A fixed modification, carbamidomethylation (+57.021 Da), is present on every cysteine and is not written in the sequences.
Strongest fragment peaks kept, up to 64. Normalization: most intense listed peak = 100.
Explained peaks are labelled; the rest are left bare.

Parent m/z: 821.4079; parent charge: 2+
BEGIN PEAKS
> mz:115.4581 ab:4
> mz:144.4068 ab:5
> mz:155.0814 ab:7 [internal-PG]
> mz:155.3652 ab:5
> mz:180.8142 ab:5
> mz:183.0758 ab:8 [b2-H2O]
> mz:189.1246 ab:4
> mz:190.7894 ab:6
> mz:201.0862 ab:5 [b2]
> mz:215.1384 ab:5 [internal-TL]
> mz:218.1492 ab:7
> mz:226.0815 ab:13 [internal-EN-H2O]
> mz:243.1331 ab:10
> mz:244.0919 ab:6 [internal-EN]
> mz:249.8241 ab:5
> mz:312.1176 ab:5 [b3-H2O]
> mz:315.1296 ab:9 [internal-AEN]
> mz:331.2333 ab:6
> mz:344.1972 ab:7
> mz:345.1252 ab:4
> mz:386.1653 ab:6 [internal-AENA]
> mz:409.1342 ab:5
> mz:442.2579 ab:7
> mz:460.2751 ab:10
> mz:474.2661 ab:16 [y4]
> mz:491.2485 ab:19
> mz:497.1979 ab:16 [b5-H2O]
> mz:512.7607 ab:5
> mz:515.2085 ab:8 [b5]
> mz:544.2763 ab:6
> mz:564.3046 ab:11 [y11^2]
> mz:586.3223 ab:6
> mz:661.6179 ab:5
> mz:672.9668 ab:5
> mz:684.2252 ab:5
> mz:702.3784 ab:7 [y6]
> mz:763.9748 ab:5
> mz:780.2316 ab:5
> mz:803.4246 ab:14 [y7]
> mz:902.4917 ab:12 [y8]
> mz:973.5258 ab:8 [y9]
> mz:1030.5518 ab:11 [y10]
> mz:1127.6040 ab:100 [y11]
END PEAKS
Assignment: EAENAPGAVTLDEVAR (99%)
Modified residues: none | Precursor mass error: +0.4 ppm | Explained intensity: 64% | Bonds covered: 8 of 15 | From protein: Monocarboxylate transporter 1 (SLC16A1, A0A671V9E4) | Residues: 467-482

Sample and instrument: Source species: Sparus aurata. The sample: material: liver; trial: net handling; time: 45 days. Proteins were digested with trypsin. The instrument was Q Exactive.